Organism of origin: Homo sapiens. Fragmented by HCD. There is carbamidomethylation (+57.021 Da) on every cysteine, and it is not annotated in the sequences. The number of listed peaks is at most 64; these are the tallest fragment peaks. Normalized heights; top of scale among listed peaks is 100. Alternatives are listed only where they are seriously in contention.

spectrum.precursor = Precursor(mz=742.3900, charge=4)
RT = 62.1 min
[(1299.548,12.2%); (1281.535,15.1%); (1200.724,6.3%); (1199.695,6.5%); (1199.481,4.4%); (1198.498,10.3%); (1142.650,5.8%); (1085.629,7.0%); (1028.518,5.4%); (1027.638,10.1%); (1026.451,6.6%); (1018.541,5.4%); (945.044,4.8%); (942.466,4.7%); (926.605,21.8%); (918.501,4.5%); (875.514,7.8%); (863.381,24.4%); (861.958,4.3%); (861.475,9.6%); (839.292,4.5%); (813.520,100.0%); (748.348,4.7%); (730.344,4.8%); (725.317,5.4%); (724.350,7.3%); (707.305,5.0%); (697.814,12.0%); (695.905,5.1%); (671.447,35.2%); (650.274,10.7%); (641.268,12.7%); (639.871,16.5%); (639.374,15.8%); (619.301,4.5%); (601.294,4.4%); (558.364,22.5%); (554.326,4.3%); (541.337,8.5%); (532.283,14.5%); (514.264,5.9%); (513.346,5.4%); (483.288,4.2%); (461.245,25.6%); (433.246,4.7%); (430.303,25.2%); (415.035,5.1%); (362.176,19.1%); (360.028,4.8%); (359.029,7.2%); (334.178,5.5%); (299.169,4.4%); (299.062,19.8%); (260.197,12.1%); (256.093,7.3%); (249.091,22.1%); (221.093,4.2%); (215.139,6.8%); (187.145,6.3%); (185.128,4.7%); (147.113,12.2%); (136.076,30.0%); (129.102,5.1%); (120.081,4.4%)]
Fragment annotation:
147.113 → y1 +K
260.197 → y2 +L
187.145 → y3(2+) +L
430.303 → y4 +G
558.364 → y5 +Q
671.447 → y6 +I
813.520 → y8 +AA
926.605 → y9 +L
1199.695 → y12 +GDT
129.102 → y1-18
541.337 → y5-17
362.176 → int M(+15.99)TL
461.245 → int M(+15.99)TLV
136.076 → Imm-Y
Assignment: AWINEKM(+15.99)TLVASEDYGDTLAAIQGLLK
Est. probability: 90%
Also possible: none
Monoisotopic mass: 2965.5107 Da
Protein match: Spectrin alpha chain, non-erythrocytic 1 (SPTAN1, Q13813)
Residues: 1884-1910
Taxon: Homo sapiens
Observed mass: 2965.531 Da
Order not fixed by the main ion series: A1-Y15, G16-T18